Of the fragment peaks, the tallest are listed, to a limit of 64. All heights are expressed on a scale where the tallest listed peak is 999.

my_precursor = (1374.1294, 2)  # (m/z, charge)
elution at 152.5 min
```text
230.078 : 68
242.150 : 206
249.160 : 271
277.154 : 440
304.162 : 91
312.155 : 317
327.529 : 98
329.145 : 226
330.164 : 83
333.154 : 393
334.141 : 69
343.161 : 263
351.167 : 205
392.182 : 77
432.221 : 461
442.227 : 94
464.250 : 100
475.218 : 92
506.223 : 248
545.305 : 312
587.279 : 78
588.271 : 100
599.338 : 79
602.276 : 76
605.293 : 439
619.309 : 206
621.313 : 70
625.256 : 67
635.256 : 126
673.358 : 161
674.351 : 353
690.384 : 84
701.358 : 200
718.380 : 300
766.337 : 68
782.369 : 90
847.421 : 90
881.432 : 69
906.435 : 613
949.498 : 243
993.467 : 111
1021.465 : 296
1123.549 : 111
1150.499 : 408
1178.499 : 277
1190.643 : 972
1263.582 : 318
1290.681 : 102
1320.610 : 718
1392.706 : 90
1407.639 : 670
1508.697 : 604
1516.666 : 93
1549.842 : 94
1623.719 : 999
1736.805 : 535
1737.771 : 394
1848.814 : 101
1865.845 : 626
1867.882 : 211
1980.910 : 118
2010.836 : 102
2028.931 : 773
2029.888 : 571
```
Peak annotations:
304.162 y2 +ER
432.221 y3 +Q
545.305 y4 +I
674.351 y5 +E
906.435 y7 +TM
1021.465 y8 +D
1150.499 y9 +E
1263.582 y10 +L
1320.610 y11 +G
1407.639 y12 +S
1508.697 y13 +T
1623.719 y14 +D
1736.805 y15 +L
1865.845 y16 +E
2028.931 y17 +Y
277.154 b2 +YL
605.293 b5 +VND
718.380 b6 +I
881.432 b7 +Y
1848.814 y16-NH3
587.279 b5-H2O
588.271 b5-NH3
701.358 b6-NH3
993.467 b8-NH3
249.160 a2
690.384 a6
230.078 internal ND
242.150 internal IQ
312.155 internal LDT-H2O
329.145 internal VND
330.164 internal LDT
343.161 internal NDI
392.182 internal DIY
442.227 internal LVND
506.223 internal NDIY
Ranked matches:
1. YLVNDIYELDTSGLEDTMEIQER at M+1 (confidence 0.90)
Modified residues: none; Formula: C118H184N28O45S; Monoisotopic mass: 2745.2691 Da; Share of listed intensity explained: 68%; Bond coverage: 17 of 22; Protein match: N-alpha-acetyltransferase 25, NatB auxiliary subunit (NAA25, Q14CX7); Species: Homo sapiens; Precursor neutral mass: 2746.244 Da (M+1 peak); Order not fixed by the main ion series: Y1-L2, V3-D5, T17-M18, E22-R23

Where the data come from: Sampled organism(s): Homo sapiens. The sample: run type: fraction series; material: cell lysate tryptic digest; method: 2D SCX-RP UHPLC-MS/MS, long gradients; fraction: SCX 10 mM salt step. MS2 fragmentation method: HCD.